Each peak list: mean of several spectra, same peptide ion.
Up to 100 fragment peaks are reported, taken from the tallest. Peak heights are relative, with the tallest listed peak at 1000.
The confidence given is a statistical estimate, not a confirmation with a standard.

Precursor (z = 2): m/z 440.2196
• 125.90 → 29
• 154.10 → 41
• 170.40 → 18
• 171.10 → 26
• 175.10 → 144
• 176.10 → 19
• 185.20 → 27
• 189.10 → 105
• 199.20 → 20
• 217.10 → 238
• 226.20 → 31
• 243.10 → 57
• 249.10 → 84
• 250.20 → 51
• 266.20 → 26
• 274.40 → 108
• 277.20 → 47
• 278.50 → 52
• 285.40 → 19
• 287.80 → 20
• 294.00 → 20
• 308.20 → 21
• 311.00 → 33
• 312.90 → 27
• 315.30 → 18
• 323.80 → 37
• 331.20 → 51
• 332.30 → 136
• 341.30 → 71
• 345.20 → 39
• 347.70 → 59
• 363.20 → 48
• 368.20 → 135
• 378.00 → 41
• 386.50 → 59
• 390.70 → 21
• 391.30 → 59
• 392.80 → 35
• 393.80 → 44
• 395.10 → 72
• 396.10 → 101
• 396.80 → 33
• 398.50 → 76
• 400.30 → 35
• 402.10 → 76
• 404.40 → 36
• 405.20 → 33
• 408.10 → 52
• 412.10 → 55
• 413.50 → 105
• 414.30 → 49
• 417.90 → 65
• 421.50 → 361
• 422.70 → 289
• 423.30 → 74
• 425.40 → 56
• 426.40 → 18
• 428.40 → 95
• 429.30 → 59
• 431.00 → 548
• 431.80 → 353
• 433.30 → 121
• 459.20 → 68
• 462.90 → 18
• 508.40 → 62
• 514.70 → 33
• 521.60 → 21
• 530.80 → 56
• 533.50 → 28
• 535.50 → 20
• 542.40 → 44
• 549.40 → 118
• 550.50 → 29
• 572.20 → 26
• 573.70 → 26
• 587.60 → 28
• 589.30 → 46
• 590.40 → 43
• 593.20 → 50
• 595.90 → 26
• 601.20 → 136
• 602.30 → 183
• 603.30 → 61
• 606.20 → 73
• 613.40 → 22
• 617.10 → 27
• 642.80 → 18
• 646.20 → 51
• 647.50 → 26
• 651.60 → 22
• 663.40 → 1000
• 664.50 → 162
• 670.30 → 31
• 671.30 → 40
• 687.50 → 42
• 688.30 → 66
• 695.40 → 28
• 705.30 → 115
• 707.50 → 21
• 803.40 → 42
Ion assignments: 175.10 (y1) | 274.40 (y2) | 421.50 (y3) | 549.40 (y4) | 663.40 (y5) | 332.30 (y5^2) | 217.10 (b2) | 331.20 (b3) | 459.20 (b4) | 606.20 (b5) | 705.30 (b6) | 589.30 (b5-NH3) | 688.30 (b6-NH3) | 189.10 (a2) | 431.00 (precursor-H2O^2) | 550.50 (y4 isotope) | 664.50 (y5 isotope)
Match: SENQFVR
Confidence: 0.99
Runners-up: none in contention
Modified residues: none; Chemical formula: C37H58N12O13; Matched intensity: 43%; Taxon: Schizosaccharomyces pombe; Residues the ladder does not order: S1-E2

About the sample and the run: The biological source of the sample is Schizosaccharomyces pombe. Which fragmentation method? CID. Fragment m/z values are accurate only to about 0.5.